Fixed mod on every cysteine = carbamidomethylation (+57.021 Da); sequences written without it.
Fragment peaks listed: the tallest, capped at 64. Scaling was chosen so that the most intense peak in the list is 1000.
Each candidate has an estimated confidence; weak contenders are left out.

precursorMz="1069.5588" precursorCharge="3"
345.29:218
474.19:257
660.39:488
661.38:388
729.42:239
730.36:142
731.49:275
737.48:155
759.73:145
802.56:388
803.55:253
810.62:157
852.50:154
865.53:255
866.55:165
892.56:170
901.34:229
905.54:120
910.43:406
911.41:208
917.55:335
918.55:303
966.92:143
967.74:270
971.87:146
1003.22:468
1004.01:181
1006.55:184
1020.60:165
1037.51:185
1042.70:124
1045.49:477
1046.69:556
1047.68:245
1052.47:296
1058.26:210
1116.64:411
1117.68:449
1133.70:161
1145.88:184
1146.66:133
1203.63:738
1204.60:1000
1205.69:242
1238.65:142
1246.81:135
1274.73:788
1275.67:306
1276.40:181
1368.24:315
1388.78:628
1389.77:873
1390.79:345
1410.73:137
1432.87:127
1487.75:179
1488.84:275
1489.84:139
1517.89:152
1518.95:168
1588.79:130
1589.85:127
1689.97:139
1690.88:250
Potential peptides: {"LTGTLGGHKPQGGSLLTTVNASAQDAAWEGLR": 0.99}
Modified residues: none
Calculated mass: 3205.6480 Da
Precursor error: +2.1 ppm
Explained intensity: 52%
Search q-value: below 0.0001
Source protein: Cell division protein FtsI (H641_03972, U1GG02)
Residues: 120-151
Protein's organism: Cutibacterium granulosum
Precursor neutral mass: 3205.655 Da
Order not fixed by the main ion series: L1-H8, P10-G13, S14-L16, G30-R32
Annotation: 1204.60 (b13), 1274.73 (y12), 1203.63 (y11), 1388.78 (y13), 660.39 (y5), 1045.49 (y9), 1116.64 (y10), 910.43 (b19^2), 802.56 (y7), 917.55 (y8), 1275.67 (y12+i), 731.49 (y6), 474.19 (y4), 865.53 (b9), 803.55 (y7+i), 1205.69 (b13+i), 345.29 (y3), 1145.88 (b24^2), 1487.75 (y14), 1518.95 (b16+i), 866.55 (b9+i), 737.48 (b8), 1517.89 (b16), 759.73 (b16^2), 966.92 (b20^2), 1238.65 (b26^2), 1689.97 (y16), 1588.79 (y15), 1589.85 (y15+i)

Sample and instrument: Sample: Cutibacterium granulosum DSM 20700. The digesting enzyme was trypsin. Tandem mass spectra were obtained on Orbitrap Fusion Lumos by means of CID fragmentation. Low-resolution MS/MS; allow 0.5 m/z on fragment masses.